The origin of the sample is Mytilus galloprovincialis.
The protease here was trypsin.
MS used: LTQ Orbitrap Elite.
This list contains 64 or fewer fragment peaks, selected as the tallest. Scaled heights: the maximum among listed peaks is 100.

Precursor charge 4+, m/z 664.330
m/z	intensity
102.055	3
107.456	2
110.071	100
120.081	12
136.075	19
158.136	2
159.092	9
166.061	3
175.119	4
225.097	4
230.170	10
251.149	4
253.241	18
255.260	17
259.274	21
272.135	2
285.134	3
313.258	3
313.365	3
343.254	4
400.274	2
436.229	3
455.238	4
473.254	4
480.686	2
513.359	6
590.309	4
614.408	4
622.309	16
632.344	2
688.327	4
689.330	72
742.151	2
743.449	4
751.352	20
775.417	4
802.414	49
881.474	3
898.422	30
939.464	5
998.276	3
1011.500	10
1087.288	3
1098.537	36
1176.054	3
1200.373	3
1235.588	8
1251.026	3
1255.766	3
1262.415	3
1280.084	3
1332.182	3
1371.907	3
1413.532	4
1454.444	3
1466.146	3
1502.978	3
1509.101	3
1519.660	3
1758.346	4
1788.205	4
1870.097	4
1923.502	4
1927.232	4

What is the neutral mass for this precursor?
Using (m/z − 1.00728) × 4, the mass is 2653.291 Da.

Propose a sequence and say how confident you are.
#1 [+229.1629]-ENTDLHFGLYHSLFEWFNR (very high)

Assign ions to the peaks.
Imm-E = 102.06; Imm-H = 110.07; Imm-F = 120.08; Imm-Y = 136.08; Imm-W = 159.09; y1+ = 175.12; internal HS = 225.10; cleaved tag = 230.17; internal LH = 251.15; y2-NH3+ = 272.14; internal HF = 285.13; y3+ = 436.23; internal LHFG = 455.24; b2+ = 473.25; y4+ = 622.31; b4+ = 689.33; y5+ = 751.35; b5+ = 802.41; y6+ = 898.42; b6+ = 939.46; y7+ = 1011.50; y8+ = 1098.54; y9+ = 1235.59

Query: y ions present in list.
y1, y3, y4, y5, y6, y7, y8 and y9.

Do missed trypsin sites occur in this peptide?
No.

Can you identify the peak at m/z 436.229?
It is y3+ at m/z 436.229: the last 3 residues (FNR), charge 1+.

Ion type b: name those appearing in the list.
b2, b4, b5 and b6.